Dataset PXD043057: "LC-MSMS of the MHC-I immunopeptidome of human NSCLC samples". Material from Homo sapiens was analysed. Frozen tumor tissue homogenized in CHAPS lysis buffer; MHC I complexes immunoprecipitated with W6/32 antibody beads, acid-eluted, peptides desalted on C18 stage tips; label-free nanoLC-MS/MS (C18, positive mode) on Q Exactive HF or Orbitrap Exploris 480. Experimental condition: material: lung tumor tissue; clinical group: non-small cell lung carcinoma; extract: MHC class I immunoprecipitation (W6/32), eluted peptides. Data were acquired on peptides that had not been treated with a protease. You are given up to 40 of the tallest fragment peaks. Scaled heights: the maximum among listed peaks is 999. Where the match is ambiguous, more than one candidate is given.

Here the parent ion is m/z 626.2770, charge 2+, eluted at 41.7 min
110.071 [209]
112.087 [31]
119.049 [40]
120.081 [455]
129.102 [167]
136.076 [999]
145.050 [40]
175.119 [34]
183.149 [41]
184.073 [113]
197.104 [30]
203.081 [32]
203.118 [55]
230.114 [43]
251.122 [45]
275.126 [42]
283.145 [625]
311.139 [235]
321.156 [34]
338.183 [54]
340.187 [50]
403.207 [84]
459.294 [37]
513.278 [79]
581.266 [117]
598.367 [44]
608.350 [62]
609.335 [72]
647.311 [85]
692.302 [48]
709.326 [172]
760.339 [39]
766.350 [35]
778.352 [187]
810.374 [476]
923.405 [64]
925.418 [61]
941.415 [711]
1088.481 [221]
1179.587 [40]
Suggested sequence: YFMTQNERY
Confidence: secure
Formula: C56H78N14O17S; Calculated monoisotopic mass: 1250.5390 Da; Precursor mass error: +0.4 ppm; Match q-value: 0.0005; Species: Homo sapiens; Observed mass: 1250.539 Da
Peak annotations: 112.087 imm(R-NH3); 120.081 imm(F); 136.076 imm(Y); 230.114 int. TQ; 283.145 a2; 311.139 b2; 321.156 y2-NH3; 338.183 y2; 581.266 y4; 692.302 y5-NH3; 709.326 y5; 810.374 y6; 923.405 y7-H2O; 941.415 y7; 1088.481 y8